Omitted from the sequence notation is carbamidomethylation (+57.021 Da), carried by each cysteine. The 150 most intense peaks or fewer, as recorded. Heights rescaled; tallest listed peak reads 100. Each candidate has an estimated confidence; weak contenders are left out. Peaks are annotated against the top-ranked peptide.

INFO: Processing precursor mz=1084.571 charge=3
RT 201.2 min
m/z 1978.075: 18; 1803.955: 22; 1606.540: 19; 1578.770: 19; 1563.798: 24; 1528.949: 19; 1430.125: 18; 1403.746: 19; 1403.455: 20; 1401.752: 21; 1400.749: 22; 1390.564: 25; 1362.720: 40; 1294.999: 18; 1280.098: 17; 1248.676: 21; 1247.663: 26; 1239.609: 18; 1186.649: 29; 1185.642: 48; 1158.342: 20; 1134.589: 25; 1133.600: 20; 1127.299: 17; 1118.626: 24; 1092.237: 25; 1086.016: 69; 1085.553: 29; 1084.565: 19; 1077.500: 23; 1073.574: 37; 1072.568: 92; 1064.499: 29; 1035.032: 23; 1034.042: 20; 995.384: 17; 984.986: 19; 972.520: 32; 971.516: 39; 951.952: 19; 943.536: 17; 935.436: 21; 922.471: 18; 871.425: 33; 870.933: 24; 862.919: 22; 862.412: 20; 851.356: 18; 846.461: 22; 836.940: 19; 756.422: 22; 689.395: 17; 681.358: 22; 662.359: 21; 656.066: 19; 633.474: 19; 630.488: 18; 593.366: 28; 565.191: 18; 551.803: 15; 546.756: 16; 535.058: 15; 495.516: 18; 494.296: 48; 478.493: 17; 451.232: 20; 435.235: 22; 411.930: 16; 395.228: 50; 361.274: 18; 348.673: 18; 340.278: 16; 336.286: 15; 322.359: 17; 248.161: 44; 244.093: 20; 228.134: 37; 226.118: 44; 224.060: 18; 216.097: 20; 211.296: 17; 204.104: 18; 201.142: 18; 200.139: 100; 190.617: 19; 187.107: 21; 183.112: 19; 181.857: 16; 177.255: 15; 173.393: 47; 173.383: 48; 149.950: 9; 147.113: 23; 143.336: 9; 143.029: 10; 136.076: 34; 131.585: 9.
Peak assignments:
y1	147.113
y2	248.161
y3	395.228
y4	494.296
y5	593.366
y6	756.422
y8	971.516
y9	1072.568
y10	1185.642
b2	228.134
b6	662.359
b10	1118.626
b12++	681.358
b18++	1034.042
b15-NH3++	836.940
a2	200.139
prec+++	1084.565
int(PTVH)	435.235
imm(Y)	136.076
a2 iso1	201.142
y8 iso1	972.520
y9 iso1	1073.574
y10 iso1	1186.649
What it could be:
1. NIPTVHPIFVDQLNTYDVITSQYVVFTK - 90%
Modifications: none
Chemical formula: C152H231N35O44
Share of listed intensity explained: 35%
Bonds covered: 13 of 27
Residues whose order the peaks leave open: N1-I2, P3-H6, P7-V10, D11-Q12, L13-V18, S21-Q22

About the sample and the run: The sample: organism: human gut microbiota; material: fecal microbes (stool). Digestion: trypsin. Measured on Orbitrap Fusion (HCD).